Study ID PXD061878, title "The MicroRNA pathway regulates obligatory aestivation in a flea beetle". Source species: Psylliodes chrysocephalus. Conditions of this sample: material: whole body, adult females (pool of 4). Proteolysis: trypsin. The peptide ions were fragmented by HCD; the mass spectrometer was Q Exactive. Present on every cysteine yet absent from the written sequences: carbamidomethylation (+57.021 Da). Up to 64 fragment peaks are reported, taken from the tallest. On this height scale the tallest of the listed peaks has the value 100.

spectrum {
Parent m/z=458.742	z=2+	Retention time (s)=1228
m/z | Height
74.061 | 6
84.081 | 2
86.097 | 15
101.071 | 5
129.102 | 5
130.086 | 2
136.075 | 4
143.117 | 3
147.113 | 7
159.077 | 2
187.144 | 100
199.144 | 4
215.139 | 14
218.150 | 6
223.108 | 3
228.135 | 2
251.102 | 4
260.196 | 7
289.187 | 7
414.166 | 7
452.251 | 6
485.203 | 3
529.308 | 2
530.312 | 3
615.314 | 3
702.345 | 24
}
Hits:
1. TLSYYAAK (confident, 99%)
PTMs: none; Chemical formula: C43H65N9O13; Explained intensity: 88%; Organism: Psylliodes chrysocephalus; Order not fixed by the main ion series: T1-L2
Fragment matches: a2 (187.144), y6 (702.345), L/I immonium (86.097), b2 (215.139), y3 (289.187), int SYY (414.166), y1 (147.113), a1 (74.061), y2 (218.150), y4 (452.251), y1-18 (129.102), int SY (251.102), Y immonium (136.075), int SYYA (485.203), int SY-28 (223.108), y5 (615.314), y1-17 (130.086), K-17 immonium (84.081)